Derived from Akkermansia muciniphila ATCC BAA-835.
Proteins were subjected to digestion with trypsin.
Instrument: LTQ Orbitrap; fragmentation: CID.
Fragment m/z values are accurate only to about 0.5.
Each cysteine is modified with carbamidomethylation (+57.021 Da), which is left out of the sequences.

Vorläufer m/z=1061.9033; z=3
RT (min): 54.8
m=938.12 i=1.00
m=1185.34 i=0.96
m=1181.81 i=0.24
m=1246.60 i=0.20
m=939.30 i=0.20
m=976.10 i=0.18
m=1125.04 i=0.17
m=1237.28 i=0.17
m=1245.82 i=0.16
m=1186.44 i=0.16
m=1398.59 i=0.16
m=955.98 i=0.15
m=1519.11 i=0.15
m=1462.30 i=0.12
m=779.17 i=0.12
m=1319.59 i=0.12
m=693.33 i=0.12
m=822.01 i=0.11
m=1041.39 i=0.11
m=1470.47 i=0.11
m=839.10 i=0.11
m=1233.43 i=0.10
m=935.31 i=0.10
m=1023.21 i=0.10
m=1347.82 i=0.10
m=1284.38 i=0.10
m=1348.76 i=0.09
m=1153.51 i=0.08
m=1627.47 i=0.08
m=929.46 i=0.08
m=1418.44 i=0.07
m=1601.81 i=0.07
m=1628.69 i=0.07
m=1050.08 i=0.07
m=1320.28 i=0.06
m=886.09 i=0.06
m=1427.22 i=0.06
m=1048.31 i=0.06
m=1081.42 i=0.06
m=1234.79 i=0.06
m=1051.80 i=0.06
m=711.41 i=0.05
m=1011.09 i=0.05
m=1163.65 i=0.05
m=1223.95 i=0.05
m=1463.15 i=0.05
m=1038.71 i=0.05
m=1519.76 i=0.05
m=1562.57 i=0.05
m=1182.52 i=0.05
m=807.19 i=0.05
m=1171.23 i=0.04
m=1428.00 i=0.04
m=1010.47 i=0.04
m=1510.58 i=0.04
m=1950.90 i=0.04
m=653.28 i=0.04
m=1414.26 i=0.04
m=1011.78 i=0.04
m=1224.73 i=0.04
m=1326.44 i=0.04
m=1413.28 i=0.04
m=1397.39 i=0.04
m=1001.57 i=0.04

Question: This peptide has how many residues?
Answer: Number of residues: 29.

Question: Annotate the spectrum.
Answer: 693.33 = y7; 822.01 = y8; 935.31 = y9; 1326.44 = y12; 1627.47 = y15; 1950.90 = y18; 976.10 = y18++; 1023.21 = b9; 1233.43 = b11; 779.17 = b14++; 929.46 = b17++; 1011.09 = b18++; 1125.04 = b20++; 1181.81 = b21++; 1246.60 = b22++; 1319.59 = b23++; 1347.82 = b24++; 1398.59 = b25++; 1427.22 = b26++; 1462.30 = b27++; 1519.11 = b28++; 1237.28 = y23++ or b22-H2O++

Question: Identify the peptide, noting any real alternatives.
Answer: NVMRPLNPTPIPIIGDEYVEIEFGTGALK [almost certain, 99%]